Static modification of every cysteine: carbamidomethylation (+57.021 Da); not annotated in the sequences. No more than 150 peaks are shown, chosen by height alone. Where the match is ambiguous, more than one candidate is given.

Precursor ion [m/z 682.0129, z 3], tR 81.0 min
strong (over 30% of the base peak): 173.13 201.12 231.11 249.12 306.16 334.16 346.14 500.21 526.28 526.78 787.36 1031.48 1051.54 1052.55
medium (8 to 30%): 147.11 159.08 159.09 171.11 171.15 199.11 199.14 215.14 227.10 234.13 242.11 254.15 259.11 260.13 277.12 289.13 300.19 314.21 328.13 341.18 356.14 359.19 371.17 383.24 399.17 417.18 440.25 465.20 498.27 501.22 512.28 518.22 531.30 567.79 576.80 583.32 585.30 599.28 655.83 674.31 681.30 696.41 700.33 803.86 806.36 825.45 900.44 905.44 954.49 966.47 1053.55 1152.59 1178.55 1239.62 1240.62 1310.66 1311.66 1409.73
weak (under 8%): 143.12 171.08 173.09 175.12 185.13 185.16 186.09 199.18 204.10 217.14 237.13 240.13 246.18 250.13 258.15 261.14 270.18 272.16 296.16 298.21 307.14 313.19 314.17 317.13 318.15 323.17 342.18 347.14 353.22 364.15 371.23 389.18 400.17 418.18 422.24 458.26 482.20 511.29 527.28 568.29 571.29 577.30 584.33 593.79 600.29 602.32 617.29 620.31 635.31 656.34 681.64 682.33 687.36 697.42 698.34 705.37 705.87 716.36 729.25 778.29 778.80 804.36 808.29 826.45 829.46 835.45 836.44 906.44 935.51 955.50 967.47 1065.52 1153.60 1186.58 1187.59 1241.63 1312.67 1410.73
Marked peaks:
147.11 → y1
246.18 → y2
383.24 → y3
512.28 → y4
583.32 → y5
696.41 → y6
825.45 → y7
954.49 → y8
1051.54 → y9
526.28 → y9++
1152.59 → y10
576.80 → y10++
1239.62 → y11
620.31 → y11++
1310.66 → y12
655.83 → y12++
1409.73 → y13
705.37 → y13++
277.12 → b2
364.15 → b3
635.31 → b6
567.79 → y10-H2O++
259.11 → b2-H2O
346.14 → b3-H2O
417.18 → b4-H2O
518.22 → b5-H2O
617.29 → b6-H2O
716.36 → b7-H2O
249.12 → a2
240.13 → int. VAS-H2O
242.11 → int. SAT-H2O
254.15 → int. ATV-H2O
258.15 → int. VAS
260.13 → int. SAT
270.18 → int. VVA
272.16 → int. ATV
296.16 → int. ELA-H2O
300.19 → int. TVV
314.17 → int. ELA
356.14 → int. PEE
359.19 → int. SATV
371.23 → int. ATVV
250.13 → a2 13C
347.14 → b3-H2O 13C
418.18 → b4-H2O 13C
526.78 → y9++ 13C
527.28 → y9++ 13C2
568.29 → y10-H2O++ 13C
577.30 → y10++ 13C
584.33 → y5 13C
656.34 → y12++ 13C
697.42 → y6 13C
705.87 → y13++ 13C
826.45 → y7 13C
955.50 → y8 13C
1052.55 → y9 13C
1053.55 → y9 13C2
1153.60 → y10 13C
1240.62 → y11 13C
1241.63 → y11 13C2
1311.66 → y12 13C
1312.67 → y12 13C2
1410.73 → y13 13C
Candidate: EFSATVVASTPEELAEHVK
How sure: 99%
Modified residues: none
Chemical formula: C90H142N22O32
Calculated monoisotopic mass: 2043.0161 Da
Mass error: +0.4 ppm
Bond coverage: 15 of 18
Organism: Paracoccus denitrificans
Observed mass: 2043.017 Da

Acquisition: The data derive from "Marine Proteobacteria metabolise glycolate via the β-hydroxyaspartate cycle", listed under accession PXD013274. organism=Paracoccus denitrificans PD1222. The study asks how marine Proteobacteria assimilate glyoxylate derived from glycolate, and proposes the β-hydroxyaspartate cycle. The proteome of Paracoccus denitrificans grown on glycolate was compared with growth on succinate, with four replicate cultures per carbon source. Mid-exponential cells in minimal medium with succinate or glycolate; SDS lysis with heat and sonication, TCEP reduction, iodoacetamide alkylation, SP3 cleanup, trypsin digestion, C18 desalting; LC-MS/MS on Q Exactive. Conditions of this sample: strain: PD1222; material: cells; time: mid-exponential phase; extract: SDS lysate, tryptic peptides (SP3). Protein cleavage by trypsin. MS/MS acquired on Q Exactive.